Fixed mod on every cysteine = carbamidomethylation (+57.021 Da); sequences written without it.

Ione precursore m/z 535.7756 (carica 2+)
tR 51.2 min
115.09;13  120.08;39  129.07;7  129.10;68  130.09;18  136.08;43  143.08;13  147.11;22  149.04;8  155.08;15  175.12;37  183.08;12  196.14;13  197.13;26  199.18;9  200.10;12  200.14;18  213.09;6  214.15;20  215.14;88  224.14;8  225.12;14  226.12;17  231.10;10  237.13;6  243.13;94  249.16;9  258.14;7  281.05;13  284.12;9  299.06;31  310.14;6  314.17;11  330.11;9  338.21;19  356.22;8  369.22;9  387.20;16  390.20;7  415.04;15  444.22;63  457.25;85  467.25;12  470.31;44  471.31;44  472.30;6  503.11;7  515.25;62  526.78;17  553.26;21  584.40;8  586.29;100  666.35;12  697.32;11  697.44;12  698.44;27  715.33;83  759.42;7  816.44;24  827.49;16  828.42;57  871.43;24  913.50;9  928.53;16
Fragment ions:
175.12	y1
387.20	y3
444.22	y4
515.25	y5
586.29	y6
715.33	y7
828.42	y8
243.13	b2
356.22	b3
697.32	y7-H2O
225.12	b2-H2O
338.21	b3-H2O
467.25	b4-H2O
666.35	b7-H2O
215.14	a2
526.78	precursor-H2O(2+)
115.09	int AA-CO
129.07	int AG
143.08	int AA
155.08	int GP
200.10	int AAG
213.09	int PD
226.12	int AGP
314.17	int LEA
Leading candidate: ELLEAAGPDR
Estimated confidence: 99%
Mods: none
Calculated mass: 1069.5404 Da
Precursor mass error: -3.5 ppm
Matched intensity: 50%
Cleavages seen: 7 of 9
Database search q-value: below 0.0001
Source protein: Zinc finger CCCH type, antiviral 1 (Zc3hav1, G3HH79)
Taxon: Cricetulus griseus

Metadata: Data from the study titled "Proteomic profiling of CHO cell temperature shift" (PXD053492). The sample originates from Cricetulus griseus. The protease here was trypsin. Instrument: Orbitrap Eclipse (fragmentation by HCD).